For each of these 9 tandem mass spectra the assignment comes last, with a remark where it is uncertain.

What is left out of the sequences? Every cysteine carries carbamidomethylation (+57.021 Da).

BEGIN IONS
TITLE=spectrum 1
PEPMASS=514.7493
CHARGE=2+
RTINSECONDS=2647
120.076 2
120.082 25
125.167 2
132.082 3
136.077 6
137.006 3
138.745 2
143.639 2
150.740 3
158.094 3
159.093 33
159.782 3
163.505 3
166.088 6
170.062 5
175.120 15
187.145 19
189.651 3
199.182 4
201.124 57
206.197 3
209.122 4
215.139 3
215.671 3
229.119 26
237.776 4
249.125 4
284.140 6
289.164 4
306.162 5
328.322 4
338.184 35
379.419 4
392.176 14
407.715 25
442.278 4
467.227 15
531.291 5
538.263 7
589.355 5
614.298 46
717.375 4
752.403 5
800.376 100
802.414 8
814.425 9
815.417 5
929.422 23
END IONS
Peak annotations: {"120.082": "immonium F", "136.077": "immonium Y", "158.094": "y1-NH3", "159.093": "immonium W", "175.120": "y1", "201.124": "a2", "229.119": "b2", "338.184": "y2", "392.176": "y5-NH3^2", "467.227": "y3", "614.298": "y4", "800.376": "y5", "929.422": "y6"}
Peptide call: VEWFEYR - 99%
PTMs: none
Error: +7.5 ppm
Residues the ladder does not order: none

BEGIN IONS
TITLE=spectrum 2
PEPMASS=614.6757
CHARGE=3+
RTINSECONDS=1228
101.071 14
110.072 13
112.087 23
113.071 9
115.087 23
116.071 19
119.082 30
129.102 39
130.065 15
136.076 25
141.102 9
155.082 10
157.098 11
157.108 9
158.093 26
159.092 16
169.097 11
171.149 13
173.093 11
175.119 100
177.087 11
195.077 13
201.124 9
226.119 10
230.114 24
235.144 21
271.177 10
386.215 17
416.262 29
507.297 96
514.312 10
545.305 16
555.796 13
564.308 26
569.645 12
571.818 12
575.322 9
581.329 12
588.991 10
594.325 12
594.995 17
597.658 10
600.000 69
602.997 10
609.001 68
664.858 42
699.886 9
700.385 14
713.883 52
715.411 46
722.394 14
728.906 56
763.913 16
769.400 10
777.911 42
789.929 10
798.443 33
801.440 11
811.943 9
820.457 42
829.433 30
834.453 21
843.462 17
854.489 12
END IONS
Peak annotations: {"101.071": "immonium Q", "112.087": "immonium R-NH3", "157.108": "y1-H2O", "158.093": "y1-NH3", "159.092": "immonium W", "175.119": "y1", "271.177": "y2-NH3", "416.262": "y3", "507.297": "y9^2", "545.305": "y4", "564.308": "b9^2", "571.818": "y10^2", "609.001": "p-NH3^3", "664.858": "y11^2", "700.385": "b5", "713.883": "b12^2", "715.411": "y6", "728.906": "y12^2", "769.400": "b13-NH3^2", "777.911": "b13^2", "834.453": "b14^2", "854.489": "y7-NH3"}
Peptide call: [Carbamyl]-TQLKWEAARVAEQLR - 90%
PTMs: carbamylation on the N-terminus
Error: +7.9 ppm
Residues the ladder does not order: T1-L3, A7-R9, V10-A11

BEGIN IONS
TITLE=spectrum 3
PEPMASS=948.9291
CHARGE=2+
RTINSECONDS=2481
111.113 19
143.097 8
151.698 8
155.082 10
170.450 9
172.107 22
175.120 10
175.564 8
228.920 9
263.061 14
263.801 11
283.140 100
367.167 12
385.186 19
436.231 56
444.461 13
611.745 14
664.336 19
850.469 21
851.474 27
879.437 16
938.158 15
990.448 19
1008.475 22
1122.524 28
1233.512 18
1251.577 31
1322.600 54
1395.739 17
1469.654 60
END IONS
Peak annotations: {"155.082": "internal GP", "175.120": "y1", "283.140": "internal PGQ", "436.231": "y3", "664.336": "y5", "879.437": "y7", "1008.475": "y8", "1122.524": "y9", "1251.577": "y10", "1322.600": "y11", "1469.654": "y12"}
Peptide call: SGPGQFAENETNEVNFR as its M+1 isotope - 90%
PTMs: none
Residues the ladder does not order: S1-Q5, T11-N12, E13-V14, N15-F16

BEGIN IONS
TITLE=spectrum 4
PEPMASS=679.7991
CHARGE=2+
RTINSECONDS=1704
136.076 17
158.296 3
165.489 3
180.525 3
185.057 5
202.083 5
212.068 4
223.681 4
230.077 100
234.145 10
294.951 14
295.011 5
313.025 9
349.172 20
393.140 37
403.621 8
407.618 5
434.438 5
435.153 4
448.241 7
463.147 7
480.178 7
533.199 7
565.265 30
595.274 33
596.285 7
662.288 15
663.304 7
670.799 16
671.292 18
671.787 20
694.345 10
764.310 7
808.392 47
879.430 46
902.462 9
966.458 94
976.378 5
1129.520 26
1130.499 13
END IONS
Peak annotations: {"136.076": "immonium Y", "202.083": "a2", "212.068": "b2-H2O", "230.077": "b2", "234.145": "y2", "349.172": "y3", "393.140": "b3", "448.241": "y4", "463.147": "b4-NH3", "480.178": "b4", "533.199": "b5-H2O", "565.265": "y10^2", "595.274": "y5", "670.799": "p-H2O^2", "671.292": "p-NH3^2", "671.787": "p-NH3^2 iso1", "694.345": "y6", "808.392": "y7", "879.430": "y8", "902.462": "y9-CH4SO", "966.458": "y9", "1129.520": "y10"}
Peptide call: DNYSANVM[Oxidation]VDSK - 99%
PTMs: oxidation on M8
Error: +1.2 ppm
Residues the ladder does not order: D1-N2, S11-K12

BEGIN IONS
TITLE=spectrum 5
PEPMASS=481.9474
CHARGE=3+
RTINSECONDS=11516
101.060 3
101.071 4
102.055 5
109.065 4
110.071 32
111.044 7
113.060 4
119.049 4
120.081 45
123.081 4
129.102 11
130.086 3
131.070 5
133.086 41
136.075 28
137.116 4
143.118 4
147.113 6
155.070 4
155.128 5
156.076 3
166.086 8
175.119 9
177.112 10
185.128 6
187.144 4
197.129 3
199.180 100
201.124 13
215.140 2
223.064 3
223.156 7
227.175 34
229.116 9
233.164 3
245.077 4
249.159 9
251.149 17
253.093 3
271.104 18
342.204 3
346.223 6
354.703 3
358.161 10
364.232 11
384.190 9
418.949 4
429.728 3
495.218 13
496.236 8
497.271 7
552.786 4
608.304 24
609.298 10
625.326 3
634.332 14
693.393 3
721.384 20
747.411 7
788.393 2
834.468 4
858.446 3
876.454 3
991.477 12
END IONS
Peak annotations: {"102.055": "immonium E", "110.071": "immonium H", "199.180": "a2", "227.175": "b2", "253.093": "y2-H2O", "271.104": "y2", "342.204": "internal ILD", "358.161": "internal LDE", "364.232": "internal IHL", "384.190": "y3", "429.728": "y7-H2O^2", "495.218": "internal DEIH", "496.236": "y8^2", "497.271": "y4", "552.786": "y9^2", "634.332": "y5", "747.411": "y6", "858.446": "y7-H2O", "876.454": "y7", "991.477": "y8"}
Peptide call: LIILDEIHLLHD - 99%
PTMs: none
Error: +4.9 ppm
Residues the ladder does not order: H11-D12

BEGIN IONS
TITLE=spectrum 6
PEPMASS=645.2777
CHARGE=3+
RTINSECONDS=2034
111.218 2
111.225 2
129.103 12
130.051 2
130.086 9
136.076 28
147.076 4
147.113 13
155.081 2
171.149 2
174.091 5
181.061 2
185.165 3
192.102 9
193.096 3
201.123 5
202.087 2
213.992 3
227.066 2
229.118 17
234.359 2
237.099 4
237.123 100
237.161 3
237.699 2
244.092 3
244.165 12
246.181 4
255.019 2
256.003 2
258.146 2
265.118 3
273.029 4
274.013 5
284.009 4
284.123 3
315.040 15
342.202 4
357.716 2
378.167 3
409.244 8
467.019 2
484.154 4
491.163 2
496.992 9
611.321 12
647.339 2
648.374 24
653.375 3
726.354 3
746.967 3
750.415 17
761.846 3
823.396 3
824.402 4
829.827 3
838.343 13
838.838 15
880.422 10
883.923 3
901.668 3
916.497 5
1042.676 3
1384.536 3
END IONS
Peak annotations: {"129.103": "y1-H2O", "130.086": "y1-NH3", "136.076": "immonium Y", "147.113": "y1", "246.181": "y2", "409.244": "y3", "611.321": "y5", "726.354": "y6", "823.396": "y7", "880.422": "y8"}
Peptide call: EEKTYGGCEGPDAMYVK - 90%
PTMs: only the fixed ones
Error: -6.2 ppm
Residues the ladder does not order: E1-E9, A13-M14

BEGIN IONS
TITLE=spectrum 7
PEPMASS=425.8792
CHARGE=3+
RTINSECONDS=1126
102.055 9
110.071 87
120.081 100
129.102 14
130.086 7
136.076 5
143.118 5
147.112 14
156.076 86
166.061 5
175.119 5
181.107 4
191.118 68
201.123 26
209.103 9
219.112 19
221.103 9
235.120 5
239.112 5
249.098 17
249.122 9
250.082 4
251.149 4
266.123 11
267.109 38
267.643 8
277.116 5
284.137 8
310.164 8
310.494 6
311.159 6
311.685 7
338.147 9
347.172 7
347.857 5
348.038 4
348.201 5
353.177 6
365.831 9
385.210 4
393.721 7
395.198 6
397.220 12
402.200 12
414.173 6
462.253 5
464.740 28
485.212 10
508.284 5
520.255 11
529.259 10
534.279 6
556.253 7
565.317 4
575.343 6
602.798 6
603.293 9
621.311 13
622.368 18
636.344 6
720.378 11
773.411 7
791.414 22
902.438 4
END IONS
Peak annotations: {"102.055": "immonium E", "110.071": "immonium H", "120.081": "immonium F", "156.076": "y1", "181.107": "internal HA-CO", "191.118": "a2", "209.103": "internal HA", "219.112": "b2", "249.122": "internal FE-CO", "251.149": "internal HL", "266.123": "y2-H2O", "267.109": "y2-NH3", "267.643": "y4^2", "277.116": "internal FE", "284.137": "y2", "310.164": "y8^3", "311.159": "y5^2", "338.147": "internal EHA", "353.177": "y9^3", "397.220": "y3", "402.200": "y10^3", "414.173": "internal FEH", "464.740": "y8^2", "485.212": "b4", "520.255": "y9-H2O^2", "529.259": "y9^2", "534.279": "y4", "556.253": "b5", "602.798": "y10^2", "603.293": "y5-H2O", "621.311": "y5", "720.378": "y6", "773.411": "y7-H2O", "791.414": "y7"}
Peptide call: AFEHAVSHLQH - 99%
PTMs: none
Error: +0.1 ppm
Residues the ladder does not order: none

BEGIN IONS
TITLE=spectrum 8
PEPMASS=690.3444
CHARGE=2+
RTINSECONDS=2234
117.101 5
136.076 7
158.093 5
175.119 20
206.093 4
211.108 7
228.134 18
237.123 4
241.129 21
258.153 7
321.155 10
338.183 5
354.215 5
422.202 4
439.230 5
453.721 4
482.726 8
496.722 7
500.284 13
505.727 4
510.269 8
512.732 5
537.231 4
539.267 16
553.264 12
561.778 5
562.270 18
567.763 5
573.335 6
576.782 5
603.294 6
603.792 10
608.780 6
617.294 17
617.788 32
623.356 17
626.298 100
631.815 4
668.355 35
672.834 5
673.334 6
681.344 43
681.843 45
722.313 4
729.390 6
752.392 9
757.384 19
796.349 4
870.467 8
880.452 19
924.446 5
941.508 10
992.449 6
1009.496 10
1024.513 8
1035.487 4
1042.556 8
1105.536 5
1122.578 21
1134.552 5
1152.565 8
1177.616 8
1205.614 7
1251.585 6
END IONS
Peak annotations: {"136.076": "immonium Y", "158.093": "y1-NH3", "175.119": "y1", "496.722": "y7-NH3^2", "553.264": "y8-NH3^2", "561.778": "y8^2", "603.294": "b9^2", "603.792": "b9^2 iso1", "681.344": "p-H2O^2", "681.843": "p-NH3^2", "757.384": "b6", "992.449": "y7-NH3", "1105.536": "y8-NH3"}
Peptide call: EKLEQEEYRR - 80%

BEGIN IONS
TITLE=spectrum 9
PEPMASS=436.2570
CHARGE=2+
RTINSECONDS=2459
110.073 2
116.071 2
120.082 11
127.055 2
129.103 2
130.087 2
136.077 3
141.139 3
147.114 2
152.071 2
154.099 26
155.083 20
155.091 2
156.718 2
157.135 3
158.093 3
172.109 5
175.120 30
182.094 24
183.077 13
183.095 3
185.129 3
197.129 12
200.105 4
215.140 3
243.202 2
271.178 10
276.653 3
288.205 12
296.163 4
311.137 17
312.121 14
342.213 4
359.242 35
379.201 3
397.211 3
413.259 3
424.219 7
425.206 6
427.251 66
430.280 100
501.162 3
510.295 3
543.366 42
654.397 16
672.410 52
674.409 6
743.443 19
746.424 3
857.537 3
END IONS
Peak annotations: {"157.135": "internal IA-CO", "158.093": "y1-NH3", "172.109": "a2", "175.120": "y1", "182.094": "b2-H2O", "183.077": "b2-NH3", "185.129": "internal IA", "200.105": "b2", "271.178": "y2-NH3", "288.205": "y2", "311.137": "b3-H2O", "312.121": "b3-NH3", "342.213": "y3-NH3", "359.242": "y3", "424.219": "b4-H2O", "425.206": "b4-NH3", "427.251": "p-H2O^2", "430.280": "y4", "543.366": "y5", "654.397": "y6-H2O", "672.410": "y6", "743.443": "y7"}
Peptide call: QAEIAALR - 99%
PTMs: none
Error: +8.2 ppm
Residues the ladder does not order: none

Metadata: Taxon: Homo sapiens. The peptide ions were fragmented by HCD.